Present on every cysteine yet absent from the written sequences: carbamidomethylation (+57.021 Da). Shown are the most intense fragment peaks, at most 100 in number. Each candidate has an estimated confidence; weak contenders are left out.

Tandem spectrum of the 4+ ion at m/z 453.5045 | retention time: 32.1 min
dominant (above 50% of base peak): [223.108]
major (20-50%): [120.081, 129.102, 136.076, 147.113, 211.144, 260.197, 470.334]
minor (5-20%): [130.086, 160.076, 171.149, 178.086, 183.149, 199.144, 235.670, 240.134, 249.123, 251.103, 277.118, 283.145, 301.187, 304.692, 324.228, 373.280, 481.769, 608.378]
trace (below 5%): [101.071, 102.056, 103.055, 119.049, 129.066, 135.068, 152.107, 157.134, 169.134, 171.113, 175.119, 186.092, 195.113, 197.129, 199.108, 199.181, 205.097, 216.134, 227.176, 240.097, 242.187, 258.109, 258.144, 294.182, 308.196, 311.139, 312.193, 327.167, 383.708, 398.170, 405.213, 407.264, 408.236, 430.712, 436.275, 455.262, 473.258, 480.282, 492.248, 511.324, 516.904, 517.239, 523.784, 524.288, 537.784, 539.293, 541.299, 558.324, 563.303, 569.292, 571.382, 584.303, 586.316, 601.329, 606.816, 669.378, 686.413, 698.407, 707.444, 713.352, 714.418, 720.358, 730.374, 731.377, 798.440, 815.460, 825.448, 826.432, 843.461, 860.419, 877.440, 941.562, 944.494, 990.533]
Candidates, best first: {"SYFEKSKEQLTPLIK": "99%"}
Modifications: none; Molecular formula: C84H135N19O25; Theoretical neutral mass: 1809.9877 Da; Precursor mass error: +0.7 ppm; Intensity explained: 73%; Bonds covered: 8 of 14; From protein: Apolipoprotein A-II (APOA2, P02652); Location: 63-77; Organism: Homo sapiens
Marked peaks:
147.113: y1
260.197: y2
373.280: y3
470.334: y4
235.670: y4(2+)
571.382: y5
941.562: y8
251.103: b2
398.170: b3
129.102: y1-H2O
130.086: y1-NH3
242.187: y2-H2O
698.407: y12-H2O(2+)
223.108: a2
171.113: internal-TP-CO
183.149: internal-PL-CO
199.108: internal-TP
199.181: internal-LI-CO
211.144: internal-PL
216.134: internal-KS
227.176: internal-LI
240.097: internal-EQ-H2O
240.134: internal-EK-H2O
249.123: internal-FE-CO
258.109: internal-EQ
258.144: internal-EK
277.118: internal-FE
283.145: internal-YF-CO
294.182: internal-LTP-H2O
311.139: internal-YF
312.193: internal-LTP
324.228: internal-PLI
405.213: internal-FEK
492.248: internal-FEKS
101.071: immonium Q
102.056: immonium E
120.081: immonium F
136.076: immonium Y

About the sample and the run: organism=Homo sapiens. The study maps proteome changes in primary human peripheral blood mononuclear cells upon inflammatory stimulation and subsequent dexamethasone treatment. This dataset holds the secreted proteins (supernatant) of untreated control cells from three donors, each measured twice. Sample details: material: peripheral blood mononuclear cell culture supernatant; treatment: untreated control; extract: secreted proteins; method: Q Exactive shotgun proteomics. The protein sample was treated with trypsin for digestion. The spectra were recorded with HCD fragmentation.